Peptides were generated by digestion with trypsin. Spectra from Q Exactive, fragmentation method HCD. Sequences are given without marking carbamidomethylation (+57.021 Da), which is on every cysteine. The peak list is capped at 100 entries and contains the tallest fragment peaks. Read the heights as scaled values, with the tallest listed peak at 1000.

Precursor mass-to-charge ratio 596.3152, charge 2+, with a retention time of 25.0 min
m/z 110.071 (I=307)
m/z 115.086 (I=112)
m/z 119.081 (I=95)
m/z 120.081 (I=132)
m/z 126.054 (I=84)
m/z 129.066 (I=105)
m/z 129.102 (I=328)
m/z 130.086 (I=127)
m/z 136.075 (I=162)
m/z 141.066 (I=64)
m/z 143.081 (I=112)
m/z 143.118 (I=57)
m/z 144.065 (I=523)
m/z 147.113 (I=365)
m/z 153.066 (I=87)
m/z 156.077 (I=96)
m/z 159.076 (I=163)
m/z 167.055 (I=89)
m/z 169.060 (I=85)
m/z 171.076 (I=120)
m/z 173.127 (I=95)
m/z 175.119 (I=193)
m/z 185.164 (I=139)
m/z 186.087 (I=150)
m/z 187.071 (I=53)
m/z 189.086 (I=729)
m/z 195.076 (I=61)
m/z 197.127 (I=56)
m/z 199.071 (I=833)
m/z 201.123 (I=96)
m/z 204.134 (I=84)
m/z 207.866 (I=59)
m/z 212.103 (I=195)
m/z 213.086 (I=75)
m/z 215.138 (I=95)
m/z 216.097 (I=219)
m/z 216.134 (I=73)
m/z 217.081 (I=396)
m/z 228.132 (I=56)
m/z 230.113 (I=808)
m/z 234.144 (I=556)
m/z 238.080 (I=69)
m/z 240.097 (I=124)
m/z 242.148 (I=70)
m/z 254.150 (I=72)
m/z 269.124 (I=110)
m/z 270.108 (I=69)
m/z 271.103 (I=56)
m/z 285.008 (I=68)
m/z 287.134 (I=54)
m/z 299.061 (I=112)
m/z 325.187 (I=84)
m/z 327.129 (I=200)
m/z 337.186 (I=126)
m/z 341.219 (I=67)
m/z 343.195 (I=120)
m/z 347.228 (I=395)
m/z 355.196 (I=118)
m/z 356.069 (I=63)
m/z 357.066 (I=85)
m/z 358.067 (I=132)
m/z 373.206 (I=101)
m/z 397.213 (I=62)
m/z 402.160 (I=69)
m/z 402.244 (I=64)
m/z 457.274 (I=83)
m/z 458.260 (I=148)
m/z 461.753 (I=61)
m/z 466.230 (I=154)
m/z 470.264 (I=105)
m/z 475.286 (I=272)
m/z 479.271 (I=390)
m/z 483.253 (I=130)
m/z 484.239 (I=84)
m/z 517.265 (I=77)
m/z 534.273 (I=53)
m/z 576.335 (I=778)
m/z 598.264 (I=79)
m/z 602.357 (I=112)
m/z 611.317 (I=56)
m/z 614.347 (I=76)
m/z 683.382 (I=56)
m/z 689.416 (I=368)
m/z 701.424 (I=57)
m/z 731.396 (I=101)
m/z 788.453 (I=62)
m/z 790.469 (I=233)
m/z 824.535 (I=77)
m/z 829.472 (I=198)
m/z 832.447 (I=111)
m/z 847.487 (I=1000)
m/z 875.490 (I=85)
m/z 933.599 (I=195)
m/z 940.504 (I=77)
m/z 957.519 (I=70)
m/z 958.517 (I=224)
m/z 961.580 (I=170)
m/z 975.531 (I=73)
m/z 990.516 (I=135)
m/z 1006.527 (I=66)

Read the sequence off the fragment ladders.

Precursor m/z 596.3152, charge 2+, neutral mass 1190.616 Da.

y ladder, read from the C-terminal end, beginning with water plus a proton (19.018):
y1 147.113: +128.095 = K
y2 234.144: +87.031 = S
y3 347.228: +113.084 = L/I
y4 475.286: +128.058 = Q
y5 576.335: +101.049 = T
y6 689.416: +113.081 = L/I
y7 790.469: +101.053 = T
y8 847.487: +57.018 = G
From the final y ion to the full peptide (MH+): 344.14 = residues not identified by this step

b-ion ladder, read starting at the N-terminus, from a single proton (1.007):
b2 217.081: +216.074 = a gap, perhaps D + T, or E + S
b4 402.160: +185.079 = a gap, perhaps A + N, or G + Q

Joining the ladders at b 217.081 and y 847.487: 128.06 = Q

What the steps support is <gap 216.074>QGTLTQLSK; they leave the rest open. L = Leu or Ile.

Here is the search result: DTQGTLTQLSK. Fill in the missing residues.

216.074 = DT (calculated 216.075)
The peptide's calculated mass is 1190.614 Da.

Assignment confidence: 99%
Matched peaks: {"847.487": "y8", "199.071": "b2-H2O", "230.113": "internal TQ", "576.335": "y5", "189.086": "a2", "234.144": "y2", "217.081": "b2", "347.228": "y3", "479.271": "y9-H2O^2+", "689.416": "y6", "147.113": "y1", "129.102": "y1-H2O", "475.286": "y4", "790.469": "y7", "958.517": "y9-NH3", "327.129": "b3-H2O", "829.472": "y8-H2O", "212.103": "internal TQ-H2O", "159.076": "internal GT", "186.087": "internal QG", "458.260": "y4-NH3", "130.086": "y1-NH3", "343.195": "internal LTQ", "269.124": "internal TQG-H2O", "373.206": "internal GTLT", "201.123": "internal LS", "215.138": "internal TL", "173.127": "internal LS-CO", "325.187": "internal LTQ-H2O", "457.274": "y4-H2O", "216.134": "y2-H2O", "242.148": "internal QL", "402.160": "b4", "141.066": "internal GT-H2O", "197.127": "internal TL-H2O", "287.134": "internal TQG"}